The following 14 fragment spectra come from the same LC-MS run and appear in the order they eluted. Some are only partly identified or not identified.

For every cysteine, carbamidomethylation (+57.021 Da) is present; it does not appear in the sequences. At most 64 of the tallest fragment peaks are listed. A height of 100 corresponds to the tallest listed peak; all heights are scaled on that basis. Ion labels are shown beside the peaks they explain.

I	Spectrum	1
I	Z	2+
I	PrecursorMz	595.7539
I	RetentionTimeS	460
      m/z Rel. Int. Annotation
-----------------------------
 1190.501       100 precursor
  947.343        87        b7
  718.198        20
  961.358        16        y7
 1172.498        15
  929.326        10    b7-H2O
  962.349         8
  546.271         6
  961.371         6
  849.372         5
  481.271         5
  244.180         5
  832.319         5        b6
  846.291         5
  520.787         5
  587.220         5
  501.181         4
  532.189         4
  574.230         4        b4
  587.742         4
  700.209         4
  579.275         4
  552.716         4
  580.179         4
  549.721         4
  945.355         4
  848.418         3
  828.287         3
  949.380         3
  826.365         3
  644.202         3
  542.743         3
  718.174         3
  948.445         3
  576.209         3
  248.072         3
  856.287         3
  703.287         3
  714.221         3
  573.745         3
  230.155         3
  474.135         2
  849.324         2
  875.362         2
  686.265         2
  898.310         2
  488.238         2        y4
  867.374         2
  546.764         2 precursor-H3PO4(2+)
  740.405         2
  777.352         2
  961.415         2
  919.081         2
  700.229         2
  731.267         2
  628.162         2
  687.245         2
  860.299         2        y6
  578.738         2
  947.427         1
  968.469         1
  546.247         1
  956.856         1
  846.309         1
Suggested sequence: TKTY[Phospho]EEDPK
Estimated confidence: high

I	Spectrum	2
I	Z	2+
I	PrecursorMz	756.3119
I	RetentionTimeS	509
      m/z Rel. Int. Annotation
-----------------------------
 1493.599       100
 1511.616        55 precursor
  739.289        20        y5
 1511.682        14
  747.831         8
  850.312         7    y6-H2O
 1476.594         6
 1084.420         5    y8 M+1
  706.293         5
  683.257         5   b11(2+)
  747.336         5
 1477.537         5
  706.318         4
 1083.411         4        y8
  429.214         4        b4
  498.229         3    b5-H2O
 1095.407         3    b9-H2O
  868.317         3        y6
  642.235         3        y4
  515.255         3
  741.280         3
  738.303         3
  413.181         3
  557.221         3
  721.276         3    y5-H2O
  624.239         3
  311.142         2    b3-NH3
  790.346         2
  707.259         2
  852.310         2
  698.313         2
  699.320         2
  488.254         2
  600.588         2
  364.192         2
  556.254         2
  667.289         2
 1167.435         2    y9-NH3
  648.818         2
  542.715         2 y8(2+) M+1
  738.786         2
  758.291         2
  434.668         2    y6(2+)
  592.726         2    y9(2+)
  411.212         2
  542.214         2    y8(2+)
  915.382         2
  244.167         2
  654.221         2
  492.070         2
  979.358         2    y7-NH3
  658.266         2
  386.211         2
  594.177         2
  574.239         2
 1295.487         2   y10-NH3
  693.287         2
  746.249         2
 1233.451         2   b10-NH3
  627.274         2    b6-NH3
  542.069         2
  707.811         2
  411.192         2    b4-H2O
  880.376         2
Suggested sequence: QAQTSQEPY[Phospho]HDK
Estimated confidence: high

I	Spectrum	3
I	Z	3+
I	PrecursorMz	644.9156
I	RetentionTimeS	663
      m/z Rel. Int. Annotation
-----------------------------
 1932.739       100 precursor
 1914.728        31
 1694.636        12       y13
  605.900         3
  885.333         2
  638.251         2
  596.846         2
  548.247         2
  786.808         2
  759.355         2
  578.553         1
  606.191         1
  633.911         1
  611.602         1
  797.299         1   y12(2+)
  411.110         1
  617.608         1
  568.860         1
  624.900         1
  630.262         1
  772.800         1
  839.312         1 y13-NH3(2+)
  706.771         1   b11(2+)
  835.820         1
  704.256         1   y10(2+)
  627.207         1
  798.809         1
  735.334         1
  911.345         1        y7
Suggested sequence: THTGERPY[Phospho]ECTECGR
Estimated confidence: fairly high

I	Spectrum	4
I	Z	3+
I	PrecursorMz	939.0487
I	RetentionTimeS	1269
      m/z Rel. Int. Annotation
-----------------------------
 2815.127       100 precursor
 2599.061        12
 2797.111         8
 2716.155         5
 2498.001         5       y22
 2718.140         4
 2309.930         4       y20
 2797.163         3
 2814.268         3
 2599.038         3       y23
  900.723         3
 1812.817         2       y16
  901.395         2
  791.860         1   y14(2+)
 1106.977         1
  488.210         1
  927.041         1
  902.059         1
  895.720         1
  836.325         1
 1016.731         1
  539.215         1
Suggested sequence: SETSTS[Phospho]DNTETYQENTSSSGHPTFK
Estimated confidence: very low
Could also be: SETS[Phospho]TSDNTETYQENTSSSGHPTFK, very low; S[Phospho]ETSTSDNTETYQENTSSSGHPTFK, very low; SETST[Phospho]SDNTETYQENTSSSGHPTFK, very low
Localization is not certain.

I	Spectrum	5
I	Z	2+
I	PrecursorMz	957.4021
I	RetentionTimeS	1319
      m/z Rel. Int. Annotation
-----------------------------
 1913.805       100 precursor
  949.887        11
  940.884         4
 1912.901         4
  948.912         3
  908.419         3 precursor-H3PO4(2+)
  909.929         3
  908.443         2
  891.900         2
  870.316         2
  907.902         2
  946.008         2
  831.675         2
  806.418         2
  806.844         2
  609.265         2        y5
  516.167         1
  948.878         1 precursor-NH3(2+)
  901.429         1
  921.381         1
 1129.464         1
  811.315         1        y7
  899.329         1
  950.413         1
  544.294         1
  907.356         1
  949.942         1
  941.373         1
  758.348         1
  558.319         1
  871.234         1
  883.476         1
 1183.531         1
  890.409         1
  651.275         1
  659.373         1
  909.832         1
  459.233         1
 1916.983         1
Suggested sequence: SSQPS[Phospho]PTAVPASDS[Phospho]PPTK
Estimated confidence: very low
Could also be: SS[Phospho]QPSPTAVPASDS[Phospho]PPTK, very low; S[Phospho]SQPSPTAVPASDS[Phospho]PPTK, very low
Localization is not certain.

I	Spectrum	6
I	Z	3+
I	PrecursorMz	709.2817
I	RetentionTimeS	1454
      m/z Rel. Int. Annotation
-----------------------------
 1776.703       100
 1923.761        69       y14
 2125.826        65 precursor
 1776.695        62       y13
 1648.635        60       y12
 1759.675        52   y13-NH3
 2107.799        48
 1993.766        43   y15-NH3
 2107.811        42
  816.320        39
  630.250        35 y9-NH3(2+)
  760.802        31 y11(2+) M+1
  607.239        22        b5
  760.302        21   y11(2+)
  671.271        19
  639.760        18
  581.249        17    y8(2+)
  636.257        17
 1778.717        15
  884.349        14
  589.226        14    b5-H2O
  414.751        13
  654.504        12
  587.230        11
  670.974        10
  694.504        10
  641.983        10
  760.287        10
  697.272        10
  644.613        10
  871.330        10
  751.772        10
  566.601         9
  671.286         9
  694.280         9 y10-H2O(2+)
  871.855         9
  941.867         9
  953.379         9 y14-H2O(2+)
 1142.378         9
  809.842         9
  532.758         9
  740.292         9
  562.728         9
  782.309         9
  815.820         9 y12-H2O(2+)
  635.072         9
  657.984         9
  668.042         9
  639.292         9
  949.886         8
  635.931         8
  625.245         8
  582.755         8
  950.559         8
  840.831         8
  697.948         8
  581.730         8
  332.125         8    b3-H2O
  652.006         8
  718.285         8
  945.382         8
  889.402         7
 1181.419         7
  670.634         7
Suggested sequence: DSFQENEDGY[Phospho]RWQDTR
Estimated confidence: medium
Could also be: DSFQENEDGYRWQDT[Phospho]R, very low
Localization is not certain.

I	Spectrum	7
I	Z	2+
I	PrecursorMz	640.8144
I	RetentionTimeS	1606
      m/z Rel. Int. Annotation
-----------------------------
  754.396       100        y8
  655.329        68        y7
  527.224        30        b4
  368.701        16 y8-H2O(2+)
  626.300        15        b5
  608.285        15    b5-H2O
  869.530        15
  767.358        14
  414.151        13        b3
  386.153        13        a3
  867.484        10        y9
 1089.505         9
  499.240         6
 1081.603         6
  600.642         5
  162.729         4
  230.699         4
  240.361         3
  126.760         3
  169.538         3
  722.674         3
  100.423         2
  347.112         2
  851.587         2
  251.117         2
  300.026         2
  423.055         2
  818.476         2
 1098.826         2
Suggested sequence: Y[Phospho]GLLVGGAASHR
Estimated confidence: fairly high

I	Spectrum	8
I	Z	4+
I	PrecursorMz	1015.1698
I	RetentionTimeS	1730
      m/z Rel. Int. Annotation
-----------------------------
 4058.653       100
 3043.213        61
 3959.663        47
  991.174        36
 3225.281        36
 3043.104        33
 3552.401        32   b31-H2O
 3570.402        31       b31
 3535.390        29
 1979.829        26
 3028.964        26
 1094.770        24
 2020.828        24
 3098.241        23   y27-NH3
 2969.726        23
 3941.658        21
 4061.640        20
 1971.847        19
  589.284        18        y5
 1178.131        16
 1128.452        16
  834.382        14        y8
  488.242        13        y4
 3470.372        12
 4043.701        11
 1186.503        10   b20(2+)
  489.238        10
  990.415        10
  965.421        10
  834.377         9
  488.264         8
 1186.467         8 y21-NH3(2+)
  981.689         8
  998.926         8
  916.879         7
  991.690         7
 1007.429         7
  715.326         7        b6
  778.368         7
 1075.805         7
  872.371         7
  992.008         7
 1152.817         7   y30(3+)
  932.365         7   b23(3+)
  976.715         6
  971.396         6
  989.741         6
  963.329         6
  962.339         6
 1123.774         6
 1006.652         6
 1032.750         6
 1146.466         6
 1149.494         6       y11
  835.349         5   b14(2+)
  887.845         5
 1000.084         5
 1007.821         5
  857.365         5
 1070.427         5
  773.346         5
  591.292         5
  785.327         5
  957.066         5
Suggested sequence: KDDENIPMETEETHLEETTES[Phospho]QQNGEEGTSTPEDK
Estimated confidence: medium
Could also be: KDDENIPMETEETHLEET[Phospho]TESQQNGEEGTSTPEDK, very low; KDDENIPMETEETHLEETT[Phospho]ESQQNGEEGTSTPEDK, very low
Localization is not certain.

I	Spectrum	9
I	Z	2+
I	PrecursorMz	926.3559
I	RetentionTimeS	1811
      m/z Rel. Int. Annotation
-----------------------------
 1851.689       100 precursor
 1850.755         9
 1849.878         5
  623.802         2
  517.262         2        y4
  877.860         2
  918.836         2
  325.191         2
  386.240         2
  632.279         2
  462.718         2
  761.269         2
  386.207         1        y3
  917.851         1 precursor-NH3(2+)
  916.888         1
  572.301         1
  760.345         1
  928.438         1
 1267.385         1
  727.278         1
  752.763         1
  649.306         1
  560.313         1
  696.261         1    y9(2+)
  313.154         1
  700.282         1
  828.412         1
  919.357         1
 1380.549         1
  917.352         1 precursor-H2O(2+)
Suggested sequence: MSIEY[Phospho]KY[Phospho]EMMPNR
Estimated confidence: medium
Could also be: MS[Phospho]IEYKY[Phospho]EMMPNR, very low; MS[Phospho]IEY[Phospho]KYEMMPNR, very low
Localization is not certain.

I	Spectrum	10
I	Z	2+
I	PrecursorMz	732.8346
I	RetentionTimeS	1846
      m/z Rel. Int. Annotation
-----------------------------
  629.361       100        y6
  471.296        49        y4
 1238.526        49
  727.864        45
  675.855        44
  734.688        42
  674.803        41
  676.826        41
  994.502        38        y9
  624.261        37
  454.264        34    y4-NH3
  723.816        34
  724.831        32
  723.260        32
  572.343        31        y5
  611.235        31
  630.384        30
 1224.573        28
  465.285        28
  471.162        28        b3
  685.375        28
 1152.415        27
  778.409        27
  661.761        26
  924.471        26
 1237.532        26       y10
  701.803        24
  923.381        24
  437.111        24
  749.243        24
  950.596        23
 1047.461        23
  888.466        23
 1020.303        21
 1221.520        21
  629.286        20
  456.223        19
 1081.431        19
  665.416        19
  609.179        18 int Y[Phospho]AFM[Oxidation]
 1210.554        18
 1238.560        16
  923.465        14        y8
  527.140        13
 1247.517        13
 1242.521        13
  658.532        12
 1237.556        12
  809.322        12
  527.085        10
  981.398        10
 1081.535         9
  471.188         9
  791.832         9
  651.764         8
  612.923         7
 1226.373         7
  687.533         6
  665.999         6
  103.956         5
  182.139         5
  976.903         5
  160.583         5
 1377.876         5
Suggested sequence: NIY[Phospho]AFM[Oxidation]GTPVQK
Estimated confidence: high

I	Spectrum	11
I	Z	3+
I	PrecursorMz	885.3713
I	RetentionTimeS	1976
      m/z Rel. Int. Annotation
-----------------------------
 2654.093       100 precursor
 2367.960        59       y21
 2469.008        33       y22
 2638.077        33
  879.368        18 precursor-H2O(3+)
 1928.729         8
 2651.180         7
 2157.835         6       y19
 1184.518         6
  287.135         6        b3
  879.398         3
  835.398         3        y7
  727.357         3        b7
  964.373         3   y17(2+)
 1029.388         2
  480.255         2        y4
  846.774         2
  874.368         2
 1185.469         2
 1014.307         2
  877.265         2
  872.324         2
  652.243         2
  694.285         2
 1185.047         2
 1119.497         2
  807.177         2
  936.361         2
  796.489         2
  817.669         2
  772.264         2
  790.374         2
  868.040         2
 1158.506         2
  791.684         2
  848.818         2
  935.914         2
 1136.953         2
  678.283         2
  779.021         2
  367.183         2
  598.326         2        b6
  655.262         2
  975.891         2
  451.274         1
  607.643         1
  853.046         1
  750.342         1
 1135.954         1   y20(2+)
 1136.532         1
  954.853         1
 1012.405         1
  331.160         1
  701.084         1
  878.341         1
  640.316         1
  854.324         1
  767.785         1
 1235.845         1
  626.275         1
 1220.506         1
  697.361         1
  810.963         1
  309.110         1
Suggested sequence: GQTPLTEGSEDLDGHS[Phospho]DPEESFAR
Estimated confidence: medium
Could also be: GQTPLTEGS[Phospho]EDLDGHSDPEESFAR, very low
Localization is not certain.

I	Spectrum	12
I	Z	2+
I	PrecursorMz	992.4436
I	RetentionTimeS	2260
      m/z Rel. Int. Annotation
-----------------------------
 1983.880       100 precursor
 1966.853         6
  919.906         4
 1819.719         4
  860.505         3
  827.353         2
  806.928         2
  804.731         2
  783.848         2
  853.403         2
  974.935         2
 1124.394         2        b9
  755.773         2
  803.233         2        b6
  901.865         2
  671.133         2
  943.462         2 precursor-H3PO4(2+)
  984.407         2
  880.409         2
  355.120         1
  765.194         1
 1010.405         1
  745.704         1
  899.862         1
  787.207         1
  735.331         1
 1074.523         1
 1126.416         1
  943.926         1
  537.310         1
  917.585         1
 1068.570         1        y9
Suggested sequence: YQDDNS[Phospho]LAHPNLFIEK
Estimated confidence: low
Could also be: Y[Phospho]QDDNSLAHPNLFIEK, very low
Localization is not certain.

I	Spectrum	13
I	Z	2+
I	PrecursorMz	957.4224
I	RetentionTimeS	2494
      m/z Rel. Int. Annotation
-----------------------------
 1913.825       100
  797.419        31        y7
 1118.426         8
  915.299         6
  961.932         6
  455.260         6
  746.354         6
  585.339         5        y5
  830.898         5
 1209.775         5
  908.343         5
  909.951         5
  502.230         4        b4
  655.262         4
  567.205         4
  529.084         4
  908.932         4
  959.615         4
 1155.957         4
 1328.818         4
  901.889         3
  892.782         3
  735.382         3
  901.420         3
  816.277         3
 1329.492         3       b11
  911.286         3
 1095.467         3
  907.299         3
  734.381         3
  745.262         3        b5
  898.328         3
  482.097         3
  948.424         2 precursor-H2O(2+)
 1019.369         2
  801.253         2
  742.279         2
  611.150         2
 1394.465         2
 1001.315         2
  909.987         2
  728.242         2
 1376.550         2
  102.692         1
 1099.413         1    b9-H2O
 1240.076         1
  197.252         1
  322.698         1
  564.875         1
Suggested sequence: WISDY[Phospho]ADSVPDPEALR
Estimated confidence: fairly high

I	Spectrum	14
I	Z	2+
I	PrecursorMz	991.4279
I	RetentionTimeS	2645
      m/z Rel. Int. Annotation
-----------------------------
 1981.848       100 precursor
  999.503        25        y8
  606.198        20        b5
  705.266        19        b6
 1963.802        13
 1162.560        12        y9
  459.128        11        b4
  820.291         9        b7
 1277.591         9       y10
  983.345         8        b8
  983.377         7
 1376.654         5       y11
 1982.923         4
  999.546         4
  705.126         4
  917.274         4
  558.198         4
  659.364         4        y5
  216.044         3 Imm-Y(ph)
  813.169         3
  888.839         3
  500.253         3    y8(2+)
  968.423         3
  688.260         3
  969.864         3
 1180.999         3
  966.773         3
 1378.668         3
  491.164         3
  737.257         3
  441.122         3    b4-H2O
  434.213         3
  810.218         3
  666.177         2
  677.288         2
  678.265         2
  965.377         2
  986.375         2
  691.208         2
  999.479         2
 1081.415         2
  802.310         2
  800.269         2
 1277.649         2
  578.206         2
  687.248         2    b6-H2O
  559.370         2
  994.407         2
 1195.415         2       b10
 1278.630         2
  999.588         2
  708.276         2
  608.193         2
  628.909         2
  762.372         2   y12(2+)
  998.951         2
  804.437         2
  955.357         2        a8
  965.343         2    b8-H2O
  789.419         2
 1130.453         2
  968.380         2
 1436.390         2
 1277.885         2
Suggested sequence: SGY[Phospho]AFVDYPDQNWAIR
Estimated confidence: fairly high

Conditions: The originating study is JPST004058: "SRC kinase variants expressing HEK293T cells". Material from Homo sapiens was analysed. Sample conditions: strain: HEK293T; material: cell lysate; extract: TiO2 phosphopeptide enrichment. Digestion was done with trypsin.